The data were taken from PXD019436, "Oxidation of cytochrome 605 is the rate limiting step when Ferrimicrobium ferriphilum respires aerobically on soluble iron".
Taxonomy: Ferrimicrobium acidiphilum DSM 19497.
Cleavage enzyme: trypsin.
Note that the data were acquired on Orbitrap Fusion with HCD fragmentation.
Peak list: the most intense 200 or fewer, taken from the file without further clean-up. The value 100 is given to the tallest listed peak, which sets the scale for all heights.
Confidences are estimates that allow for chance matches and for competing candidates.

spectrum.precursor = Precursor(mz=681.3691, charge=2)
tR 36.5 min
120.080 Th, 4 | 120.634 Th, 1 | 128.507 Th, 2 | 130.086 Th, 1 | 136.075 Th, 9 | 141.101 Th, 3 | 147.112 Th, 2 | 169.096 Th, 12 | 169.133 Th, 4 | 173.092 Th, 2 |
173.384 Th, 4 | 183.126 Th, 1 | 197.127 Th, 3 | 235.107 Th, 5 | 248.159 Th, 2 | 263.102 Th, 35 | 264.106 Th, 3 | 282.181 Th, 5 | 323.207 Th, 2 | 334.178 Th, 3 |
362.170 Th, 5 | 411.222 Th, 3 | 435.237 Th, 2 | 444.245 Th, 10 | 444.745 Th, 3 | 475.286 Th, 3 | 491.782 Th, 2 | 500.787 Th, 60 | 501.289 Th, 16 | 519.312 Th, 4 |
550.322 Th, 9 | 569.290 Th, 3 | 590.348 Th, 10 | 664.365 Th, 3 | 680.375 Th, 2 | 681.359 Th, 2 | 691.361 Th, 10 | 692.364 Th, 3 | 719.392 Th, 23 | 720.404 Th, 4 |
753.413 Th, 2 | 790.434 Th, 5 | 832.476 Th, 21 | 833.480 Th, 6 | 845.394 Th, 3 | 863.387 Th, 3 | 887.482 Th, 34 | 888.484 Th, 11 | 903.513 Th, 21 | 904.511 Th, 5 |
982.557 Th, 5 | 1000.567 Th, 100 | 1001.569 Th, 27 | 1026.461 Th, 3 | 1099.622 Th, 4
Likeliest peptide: FDVPAIEASLATK (0.99)
PTMs: none | Calculated mass: 1360.7238 Da | Mass error: -0.1 ppm | Explained intensity: 77% | Bonds covered: 9 of 12 | Protein match: Putative xanthine dehydrogenase subunit A (pucA, A0A0D8FWN5) | Protein positions: 306-318 | Taxon: Ferrimicrobium acidiphilum | Neutral mass: 1360.724 Da | Order not shown by the fragments: F1-D2, S9-A11
Fragment assignments: 147.112 y1+, 248.159 y2+, 519.312 y5+, 590.348 y6+, 719.392 y7+, 832.476 y8+, 903.513 y9+, 1000.567 y10+, 500.787 y10++, 1099.622 y11+, 550.322 y11++, 263.102 b2+, 362.170 b3+, 130.086 y1-NH3+, 982.557 y10-H2O+, 491.782 y10-H2O++, 235.107 a2+, 334.178 a3+, 141.101 int. PA-CO, 169.096 int. PA, 169.133 int. VP-CO, 173.092 int. AT, 197.127 int. VP, 282.181 int. PAI, 411.222 int. PAIE, 569.290 int. PAIEAS, 120.080 immonium F, 264.106 b2+ iso1, 501.289 y10++ iso1, 833.480 y8+ iso1, 904.511 y9+ iso1, 1001.569 y10+ iso1